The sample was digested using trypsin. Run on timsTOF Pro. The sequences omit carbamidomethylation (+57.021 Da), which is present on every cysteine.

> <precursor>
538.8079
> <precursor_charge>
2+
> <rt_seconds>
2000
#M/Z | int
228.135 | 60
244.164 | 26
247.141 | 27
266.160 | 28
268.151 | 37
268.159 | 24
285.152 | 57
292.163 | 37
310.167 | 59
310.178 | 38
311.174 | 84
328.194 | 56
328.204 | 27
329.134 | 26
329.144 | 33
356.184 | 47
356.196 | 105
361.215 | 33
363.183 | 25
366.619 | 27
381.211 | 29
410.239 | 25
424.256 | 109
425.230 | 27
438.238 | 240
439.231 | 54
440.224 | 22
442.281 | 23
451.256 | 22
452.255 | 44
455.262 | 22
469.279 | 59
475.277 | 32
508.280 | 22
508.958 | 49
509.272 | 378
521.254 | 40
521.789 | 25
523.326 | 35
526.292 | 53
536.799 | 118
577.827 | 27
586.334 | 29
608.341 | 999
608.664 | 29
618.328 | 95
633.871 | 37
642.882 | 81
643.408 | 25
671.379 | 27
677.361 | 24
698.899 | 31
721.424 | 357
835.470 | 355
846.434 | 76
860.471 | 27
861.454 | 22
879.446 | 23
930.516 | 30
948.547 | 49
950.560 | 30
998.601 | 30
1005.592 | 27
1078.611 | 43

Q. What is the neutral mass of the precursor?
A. Subtract 1.00728 from the m/z and multiply the result by 2: 1075.601 Da.

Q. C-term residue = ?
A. Lysine (K).

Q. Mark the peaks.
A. 608.341 y_6, 509.272 y_5, 721.424 y_7, 835.470 y_8, 438.238 y_4, 356.196 b_4, 228.135 int LN, 469.279 b_5, 948.547 y_9, 452.255 b_5-NH3, 310.178 y_2, 361.215 y_7^2, 930.516 b_10, 381.211 y_3, 1005.592 y_10

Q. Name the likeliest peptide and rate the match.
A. AGLNIVAGAYK [secure, 99%]